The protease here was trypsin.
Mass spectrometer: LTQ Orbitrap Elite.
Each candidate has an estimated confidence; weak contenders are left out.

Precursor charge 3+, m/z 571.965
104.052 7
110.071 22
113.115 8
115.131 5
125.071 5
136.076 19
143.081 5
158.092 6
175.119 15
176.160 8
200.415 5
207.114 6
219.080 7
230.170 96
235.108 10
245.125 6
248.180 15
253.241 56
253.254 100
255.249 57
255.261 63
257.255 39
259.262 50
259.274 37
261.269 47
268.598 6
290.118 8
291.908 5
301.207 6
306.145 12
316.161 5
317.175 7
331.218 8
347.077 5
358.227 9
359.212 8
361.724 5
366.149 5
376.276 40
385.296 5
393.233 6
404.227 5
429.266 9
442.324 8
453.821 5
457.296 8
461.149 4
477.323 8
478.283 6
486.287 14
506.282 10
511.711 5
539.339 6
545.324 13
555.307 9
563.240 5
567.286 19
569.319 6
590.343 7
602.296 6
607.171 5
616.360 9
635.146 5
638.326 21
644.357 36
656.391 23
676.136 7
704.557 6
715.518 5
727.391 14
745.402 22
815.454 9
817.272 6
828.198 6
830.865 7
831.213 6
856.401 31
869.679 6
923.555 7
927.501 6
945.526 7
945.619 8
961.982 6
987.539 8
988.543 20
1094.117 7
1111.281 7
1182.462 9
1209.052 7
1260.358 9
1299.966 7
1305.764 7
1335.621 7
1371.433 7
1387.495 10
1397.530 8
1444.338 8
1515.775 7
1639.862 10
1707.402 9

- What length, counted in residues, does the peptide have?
  The peptide is 16 residues long.

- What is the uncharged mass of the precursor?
  Evaluating 3 × (m/z − 1.00728) gives 1712.873 Da.

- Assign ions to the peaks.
  175.119 y1 +R
404.227 y4 +AAS
567.286 y5 +Y
638.326 y6 +A
856.401 y8 +SM
301.207 b1 +(tmt)-A
358.227 b2 +G
429.266 b3 +A
486.287 b4 +G
644.357 b6 +SA
745.402 b7 +T
945.526 b9 +LS
158.092 y1-NH3
245.125 y2-NH3
316.161 y3-NH3
555.307 b5-H2O
727.391 b7-H2O
927.501 b9-H2O
616.360 a6
104.052 imm(M)
136.076 imm(Y)
230.170 intact tag

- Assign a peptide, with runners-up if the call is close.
  (tmt)-AGAGSATLSMAYAASR, probability 0.99

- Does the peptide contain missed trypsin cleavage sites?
  No, none.

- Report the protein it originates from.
  Malate dehydrogenase (MGAL_10B042068, A0A8B6C2Y2), residues 246 to 261.